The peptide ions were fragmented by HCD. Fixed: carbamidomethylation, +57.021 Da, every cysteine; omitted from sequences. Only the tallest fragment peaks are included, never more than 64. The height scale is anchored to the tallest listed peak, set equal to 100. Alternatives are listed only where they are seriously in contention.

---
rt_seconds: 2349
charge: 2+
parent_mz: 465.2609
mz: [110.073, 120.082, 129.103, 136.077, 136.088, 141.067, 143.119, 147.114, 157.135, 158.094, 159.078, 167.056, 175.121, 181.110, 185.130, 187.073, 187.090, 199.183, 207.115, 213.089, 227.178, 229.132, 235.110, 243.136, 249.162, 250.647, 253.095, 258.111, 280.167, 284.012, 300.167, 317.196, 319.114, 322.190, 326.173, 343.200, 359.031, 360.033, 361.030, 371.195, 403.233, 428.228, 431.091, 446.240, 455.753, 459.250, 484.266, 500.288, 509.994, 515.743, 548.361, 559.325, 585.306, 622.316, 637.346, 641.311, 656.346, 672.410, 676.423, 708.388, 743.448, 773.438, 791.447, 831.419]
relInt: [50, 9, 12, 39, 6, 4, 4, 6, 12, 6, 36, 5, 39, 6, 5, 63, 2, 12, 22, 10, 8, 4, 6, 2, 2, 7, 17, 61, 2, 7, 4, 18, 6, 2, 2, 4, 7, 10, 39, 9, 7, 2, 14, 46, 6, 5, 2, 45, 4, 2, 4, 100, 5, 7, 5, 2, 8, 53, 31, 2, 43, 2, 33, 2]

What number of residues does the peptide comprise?
9 residues in total.

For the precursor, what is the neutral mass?
The neutral mass is 928.507 Da, from (m/z − 1.00728) × 2.

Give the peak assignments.
int AL-28 = 157.135; y1-17 = 158.094; a2 = 159.078; y1 = 175.121; int AL = 185.130; b2 = 187.073; int LL-28 = 199.183; int LL = 227.178; y2-17 = 229.132; int LE = 243.136; b3 = 258.111; y5^2 = 280.167; y3-17 = 300.167; y3 = 317.196; a4 = 343.200; b4 = 371.195; y4-18 = 428.228; y4 = 446.240; y5 = 559.325; y6 = 672.410; y7 = 743.448

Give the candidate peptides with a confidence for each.
DAALLEAAR
P(correct): 0.90
Close rivals: none